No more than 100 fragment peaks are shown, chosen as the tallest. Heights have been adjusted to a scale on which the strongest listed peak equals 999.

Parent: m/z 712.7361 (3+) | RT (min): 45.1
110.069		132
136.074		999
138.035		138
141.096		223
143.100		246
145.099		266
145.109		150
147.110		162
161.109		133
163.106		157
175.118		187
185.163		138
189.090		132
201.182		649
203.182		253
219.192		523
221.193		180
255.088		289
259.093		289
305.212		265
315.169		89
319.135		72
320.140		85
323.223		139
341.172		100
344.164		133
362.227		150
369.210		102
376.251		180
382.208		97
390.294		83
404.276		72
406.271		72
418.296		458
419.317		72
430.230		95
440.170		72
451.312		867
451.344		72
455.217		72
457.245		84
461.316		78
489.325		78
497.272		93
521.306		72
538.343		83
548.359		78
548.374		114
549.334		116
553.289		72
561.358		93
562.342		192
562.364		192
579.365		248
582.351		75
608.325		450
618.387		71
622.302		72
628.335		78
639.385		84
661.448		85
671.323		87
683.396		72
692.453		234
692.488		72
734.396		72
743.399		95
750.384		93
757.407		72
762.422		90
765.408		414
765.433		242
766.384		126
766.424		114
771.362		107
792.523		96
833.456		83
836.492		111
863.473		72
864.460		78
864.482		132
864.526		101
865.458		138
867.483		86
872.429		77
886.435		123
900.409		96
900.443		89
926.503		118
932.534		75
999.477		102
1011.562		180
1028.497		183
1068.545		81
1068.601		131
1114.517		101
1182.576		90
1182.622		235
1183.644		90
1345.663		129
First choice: [+304.2054]-LMTDVFGNYVIQK[+304.2054] (confidence 99%)
Elemental formula: C84[13C]14H158N22[15N]2O26S | Bonds covered: 9 of 12 | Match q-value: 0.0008 | Observed mass: 2135.186 Da
Peak annotations:
y1	451.312
y3	692.453
b1	418.296
b2	549.334
b4	765.408
b5	864.482
b6	1011.562
b8	1182.622
b9	1345.663
y2-NH3	562.342
a1	390.294
p²⁺	1068.601
imm. Y	136.074
tag ion	305.212

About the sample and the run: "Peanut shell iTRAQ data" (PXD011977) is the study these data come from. The sample under study is from Arachis hypogaea. Conditions of this sample: run type: fraction series; material: shell; extract: high-pH reversed-phase peptide fraction; itraq channels: mixed treatment conditions. Protease for the digest: trypsin. The peptides were measured on TripleTOF 5600.